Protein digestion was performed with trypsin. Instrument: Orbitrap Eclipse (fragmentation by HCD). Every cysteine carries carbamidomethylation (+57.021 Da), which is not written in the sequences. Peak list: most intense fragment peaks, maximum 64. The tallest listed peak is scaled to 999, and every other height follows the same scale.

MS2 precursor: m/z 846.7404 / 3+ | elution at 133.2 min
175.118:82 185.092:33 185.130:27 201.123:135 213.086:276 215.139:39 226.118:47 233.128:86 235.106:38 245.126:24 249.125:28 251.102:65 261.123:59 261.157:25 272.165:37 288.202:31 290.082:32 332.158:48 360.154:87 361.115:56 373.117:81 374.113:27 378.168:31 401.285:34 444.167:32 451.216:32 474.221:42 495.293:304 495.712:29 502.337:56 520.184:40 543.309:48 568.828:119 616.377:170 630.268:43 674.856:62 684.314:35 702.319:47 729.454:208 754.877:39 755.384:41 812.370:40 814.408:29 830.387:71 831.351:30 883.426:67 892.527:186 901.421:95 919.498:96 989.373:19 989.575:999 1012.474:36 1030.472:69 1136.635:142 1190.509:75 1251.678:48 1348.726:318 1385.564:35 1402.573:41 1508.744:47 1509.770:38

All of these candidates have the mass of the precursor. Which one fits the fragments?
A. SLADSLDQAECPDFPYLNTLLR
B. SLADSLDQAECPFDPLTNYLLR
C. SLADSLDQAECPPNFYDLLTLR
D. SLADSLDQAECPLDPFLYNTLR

Best fit: A

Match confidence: 0.99
Fragment matches: y8 989.575, y11 1348.726, y8++ 495.293, int(PD) 213.086, y6 729.454, y7 892.527, y5 616.377, y9 1136.635, b2 201.123, y9++ 568.828, b9 901.421, int(PDF) 360.154, int(PY-CO) 233.128, y1 175.118, int(CPD) 373.117, b11 1190.509, b8 830.387, b10 1030.472, b9-H2O 883.426, y11++ 674.856, int(PY) 261.123, int(AEC) 361.115, y4 502.337, y10 1251.678, b7 702.319, y12 1508.744, b5 474.221, b13 1402.573, y12++ M+1 755.384, b8-H2O 812.370, int(CPDF) 520.184, y12++ 754.877, int(TL) 215.139, b3 272.165, b10-H2O 1012.474, b13-NH3 1385.564, b7-H2O 684.314, y3 401.285, int(PD-CO) 185.092, y2 288.202, int(FP) 245.126